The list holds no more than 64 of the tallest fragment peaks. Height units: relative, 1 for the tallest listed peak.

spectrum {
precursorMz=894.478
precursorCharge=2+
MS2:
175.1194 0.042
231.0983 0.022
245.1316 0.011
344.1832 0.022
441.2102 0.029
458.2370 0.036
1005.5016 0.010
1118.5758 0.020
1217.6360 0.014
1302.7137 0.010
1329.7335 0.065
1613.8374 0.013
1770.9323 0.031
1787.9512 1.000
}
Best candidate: MLVDRFNELVIPGER (confidence 0.99)
Modified residues: none; Elemental formula: C79H130N22O23S; Theoretical neutral mass: 1786.9400 Da; Share of listed intensity explained: 91%; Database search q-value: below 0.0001; Source protein: Uncharacterized ABC transporter ATP-binding protein YfmR (yfmR, O06476)
Peaks accounted for:
175.12	y1 +R
458.24	y4 +PGE
1329.73	y11
245.13	b2 +ML
1118.58	b9
1217.64	b10 +V
1613.84	b14
1787.95	precursor

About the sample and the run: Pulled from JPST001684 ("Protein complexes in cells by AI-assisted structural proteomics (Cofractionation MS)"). The material is from Bacillus subtilis subsp. subtilis str. 168. Sample conditions: strain: 168. The proteins had been digested by trypsin. The experiment used Q Exactive as its mass spectrometer.